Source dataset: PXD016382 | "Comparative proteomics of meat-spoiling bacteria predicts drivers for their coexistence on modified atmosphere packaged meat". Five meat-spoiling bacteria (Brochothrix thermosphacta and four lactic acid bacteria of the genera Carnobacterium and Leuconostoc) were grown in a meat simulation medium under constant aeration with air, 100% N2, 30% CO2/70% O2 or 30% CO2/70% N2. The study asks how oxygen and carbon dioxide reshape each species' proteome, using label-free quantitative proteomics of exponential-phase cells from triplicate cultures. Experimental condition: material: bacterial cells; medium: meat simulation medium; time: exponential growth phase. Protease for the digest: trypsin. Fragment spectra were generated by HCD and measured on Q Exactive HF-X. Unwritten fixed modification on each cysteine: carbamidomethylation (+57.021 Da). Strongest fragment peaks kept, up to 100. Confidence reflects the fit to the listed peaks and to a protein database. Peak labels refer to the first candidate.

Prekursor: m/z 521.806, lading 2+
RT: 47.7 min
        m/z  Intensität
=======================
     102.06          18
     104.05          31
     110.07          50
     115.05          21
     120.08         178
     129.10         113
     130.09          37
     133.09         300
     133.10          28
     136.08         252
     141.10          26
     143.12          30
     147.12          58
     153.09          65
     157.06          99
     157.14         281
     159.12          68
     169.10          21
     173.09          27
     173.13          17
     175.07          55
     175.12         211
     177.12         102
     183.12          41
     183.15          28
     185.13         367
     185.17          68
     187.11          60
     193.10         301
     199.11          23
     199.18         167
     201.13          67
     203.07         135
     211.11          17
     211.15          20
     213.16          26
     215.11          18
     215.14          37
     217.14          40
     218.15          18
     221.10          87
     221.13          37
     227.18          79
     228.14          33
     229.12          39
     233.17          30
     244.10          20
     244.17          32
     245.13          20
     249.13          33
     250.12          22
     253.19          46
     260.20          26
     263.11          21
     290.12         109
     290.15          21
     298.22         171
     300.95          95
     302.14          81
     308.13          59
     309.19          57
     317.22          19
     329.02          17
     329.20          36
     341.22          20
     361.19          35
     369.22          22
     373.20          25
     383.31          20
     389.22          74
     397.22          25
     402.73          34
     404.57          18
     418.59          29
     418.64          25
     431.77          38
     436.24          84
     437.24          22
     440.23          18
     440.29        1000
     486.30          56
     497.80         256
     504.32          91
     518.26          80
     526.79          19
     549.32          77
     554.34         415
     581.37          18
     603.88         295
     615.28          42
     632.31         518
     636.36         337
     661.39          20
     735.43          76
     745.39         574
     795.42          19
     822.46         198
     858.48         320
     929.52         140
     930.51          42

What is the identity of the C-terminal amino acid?
R, arginine.

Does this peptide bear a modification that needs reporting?
No.

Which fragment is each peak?
102.06 immonium E | 157.14 a2+ | 175.12 y1+ | 185.13 b2+ | 290.15 y2+ | 298.22 b3+ | 341.22 ILN internal | 373.20 y6++ | 389.22 y3+ | 518.26 y4+ | 615.28 y5-NH3+ | 632.31 y5+ | 745.39 y6+ | 858.48 y7+ | 929.52 y8+

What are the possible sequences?
LAILNEVDR [99%]

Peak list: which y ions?
y1, y2, y3, y4, y5, y6, y7 and y8.